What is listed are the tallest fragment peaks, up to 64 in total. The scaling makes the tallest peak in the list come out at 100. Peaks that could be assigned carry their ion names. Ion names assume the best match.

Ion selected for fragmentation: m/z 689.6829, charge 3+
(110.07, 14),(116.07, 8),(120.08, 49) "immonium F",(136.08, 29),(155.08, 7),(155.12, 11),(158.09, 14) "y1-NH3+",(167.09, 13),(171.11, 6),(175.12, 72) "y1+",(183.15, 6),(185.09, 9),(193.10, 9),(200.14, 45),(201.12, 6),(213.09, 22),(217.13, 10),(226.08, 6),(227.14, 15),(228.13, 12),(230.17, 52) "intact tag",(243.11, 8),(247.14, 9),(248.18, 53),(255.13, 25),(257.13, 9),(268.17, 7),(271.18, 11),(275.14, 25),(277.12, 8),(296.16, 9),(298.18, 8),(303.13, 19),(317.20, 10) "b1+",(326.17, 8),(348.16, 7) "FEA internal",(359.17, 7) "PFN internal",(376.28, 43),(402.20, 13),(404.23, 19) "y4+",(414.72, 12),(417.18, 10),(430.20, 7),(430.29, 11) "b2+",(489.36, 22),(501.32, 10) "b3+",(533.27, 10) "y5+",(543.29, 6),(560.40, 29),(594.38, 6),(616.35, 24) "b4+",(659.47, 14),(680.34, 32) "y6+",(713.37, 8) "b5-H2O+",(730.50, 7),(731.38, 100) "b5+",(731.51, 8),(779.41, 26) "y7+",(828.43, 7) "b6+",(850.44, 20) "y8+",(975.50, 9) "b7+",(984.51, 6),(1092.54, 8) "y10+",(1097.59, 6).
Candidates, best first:
  (tmt)-SLADDPFNQAVFEAASR: very strong
Intensity explained: 45% | Backbone bonds with an ion: 13 of 16 | Order not shown by the fragments: N8-Q9, A14-S16

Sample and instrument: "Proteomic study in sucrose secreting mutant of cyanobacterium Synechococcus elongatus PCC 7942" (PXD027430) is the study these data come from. The sample under study is from Synechococcus elongatus PCC 7942 = FACHB-805. Proteomic analysis of a Synechococcus elongatus PCC 7942 strain engineered for inducible sucrose secretion, to see how sucrose export changes the proteome. Samples were TMT-labelled and pooled, so the single run holds several conditions mixed together. Sample conditions: strain: PCC 7942. The peptides result from digestion with trypsin. MS used: Q Exactive HF.